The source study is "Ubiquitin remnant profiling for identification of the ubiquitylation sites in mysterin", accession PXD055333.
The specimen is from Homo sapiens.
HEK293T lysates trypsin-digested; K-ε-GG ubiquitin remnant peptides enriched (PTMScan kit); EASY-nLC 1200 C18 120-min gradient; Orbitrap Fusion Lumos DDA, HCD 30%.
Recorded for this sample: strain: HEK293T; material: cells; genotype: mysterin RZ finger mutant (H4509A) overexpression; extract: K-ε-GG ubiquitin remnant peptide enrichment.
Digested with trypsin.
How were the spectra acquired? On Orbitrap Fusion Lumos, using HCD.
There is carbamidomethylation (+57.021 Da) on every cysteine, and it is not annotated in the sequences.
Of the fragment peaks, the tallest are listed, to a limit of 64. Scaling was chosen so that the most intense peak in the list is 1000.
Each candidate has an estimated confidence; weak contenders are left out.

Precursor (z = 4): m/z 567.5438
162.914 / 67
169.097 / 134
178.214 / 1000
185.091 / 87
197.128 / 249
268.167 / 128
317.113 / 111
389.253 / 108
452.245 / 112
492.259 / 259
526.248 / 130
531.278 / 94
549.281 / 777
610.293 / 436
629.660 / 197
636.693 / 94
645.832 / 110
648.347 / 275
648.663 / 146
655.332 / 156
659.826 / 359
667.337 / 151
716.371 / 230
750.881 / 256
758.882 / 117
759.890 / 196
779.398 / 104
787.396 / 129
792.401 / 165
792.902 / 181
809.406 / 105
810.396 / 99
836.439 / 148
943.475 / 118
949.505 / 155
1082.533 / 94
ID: VPAPSIEDICHVLSTVCK[GG]K, strong, 95%
Modifications: a diglycine remnant of ubiquitin on K18
Molecular formula: C97H163N27O31S2
Precursor mass error: +0.5 ppm
Intensity explained: 62%
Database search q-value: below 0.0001
Protein: Replication factor C subunit 3 (RFC3, P40938)
Order taken from the database: V1-P2, P4-S5, I6-E7, I9-C10, K18-K19
Peak annotations: PA internal 169.097, PS internal 185.091, b2 197.128, b3 268.167, y2 389.253, b5 452.245, y3 549.281, b11 2+ 610.293, y4 648.347, PSIEDI internal 655.332, b12 2+ 659.826, y16 3+ 667.337, b13 2+ 716.371, b14-H2O 2+ 750.881, b14 2+ 759.890, y12 2+ 787.396, b8 809.406, b15 2+ 810.396, y6 836.439, y15-NH3 2+ 943.475, y7 949.505, b10 1082.533